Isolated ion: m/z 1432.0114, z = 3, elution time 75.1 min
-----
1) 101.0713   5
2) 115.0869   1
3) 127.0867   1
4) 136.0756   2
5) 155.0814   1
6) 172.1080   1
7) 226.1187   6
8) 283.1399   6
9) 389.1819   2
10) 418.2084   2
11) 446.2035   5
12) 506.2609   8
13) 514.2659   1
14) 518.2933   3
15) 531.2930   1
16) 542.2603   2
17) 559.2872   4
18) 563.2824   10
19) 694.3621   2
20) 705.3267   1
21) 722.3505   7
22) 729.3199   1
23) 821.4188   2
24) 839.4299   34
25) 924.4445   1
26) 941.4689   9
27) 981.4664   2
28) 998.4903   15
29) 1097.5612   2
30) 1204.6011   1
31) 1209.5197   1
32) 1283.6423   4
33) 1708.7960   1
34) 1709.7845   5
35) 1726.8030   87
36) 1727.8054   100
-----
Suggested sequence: [+42.0106]-YGFTRVMSSYRWPRYFENGKDVNDWVGPPNDNGVTK
Certainty: 60%
Close rivals: none in contention
Measured neutral mass: 4293.012 Da
Fragment assignments: 1727.81: y16+ iso1 | 1726.80: y16+ | 998.49: y10+ | 941.47: y9+ | 1709.78: y16-NH3+ | 1283.64: y12+ | 518.29: y5+ | 1097.56: y11+ | 981.47: y10-NH3+ | 136.08: Imm-Y | 924.44: y9-NH3+ | 1708.80: y16-H2O+

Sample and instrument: Sample origin: Homo sapiens. Recorded for this sample: material: saliva; clinical group: healthy; fraction: 2. The method of fragmentation was HCD.